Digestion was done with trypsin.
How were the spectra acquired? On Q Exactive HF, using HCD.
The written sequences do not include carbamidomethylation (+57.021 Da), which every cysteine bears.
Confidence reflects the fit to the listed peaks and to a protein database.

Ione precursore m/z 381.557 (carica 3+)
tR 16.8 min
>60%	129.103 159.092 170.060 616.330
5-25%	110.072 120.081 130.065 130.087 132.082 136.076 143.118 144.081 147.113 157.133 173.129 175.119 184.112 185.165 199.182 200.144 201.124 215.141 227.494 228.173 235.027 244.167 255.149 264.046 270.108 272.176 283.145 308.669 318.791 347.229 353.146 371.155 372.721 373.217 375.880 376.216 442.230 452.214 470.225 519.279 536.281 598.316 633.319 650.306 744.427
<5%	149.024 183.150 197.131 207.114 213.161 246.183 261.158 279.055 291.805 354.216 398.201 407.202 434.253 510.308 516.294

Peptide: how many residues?
It has 10 residues.

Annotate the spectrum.
y1+ +K: 147.113
y2+ +V: 246.183
y3+ +T: 347.229
y5+ +GD: 519.279
y6+ +P: 616.330
y6++: 308.669
y7+ +K: 744.427
y7++: 372.721
y1-H2O+: 129.103
y1-NH3+: 130.087
y2-H2O+: 228.173
y6-H2O+: 598.316
b4-NH3+: 510.308
a2+: 272.176
precursor-NH3+++: 375.880
PGD internal: 270.108
PGDT internal: 371.155
PGDTV internal: 470.225
W immonium: 159.092
precursor-NH3+++ iso1: 376.216

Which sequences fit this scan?
WLVKPGDTVK
Match probability: 0.99
Alternatives: nothing close

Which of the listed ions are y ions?
y1, y2, y3, y5, y6 and y7.

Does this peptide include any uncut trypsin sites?
Missed sites: 0.

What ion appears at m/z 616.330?
The signal at m/z 616.330 corresponds to y6+, namely the last 6 residues (PGDTVK), charge 1+.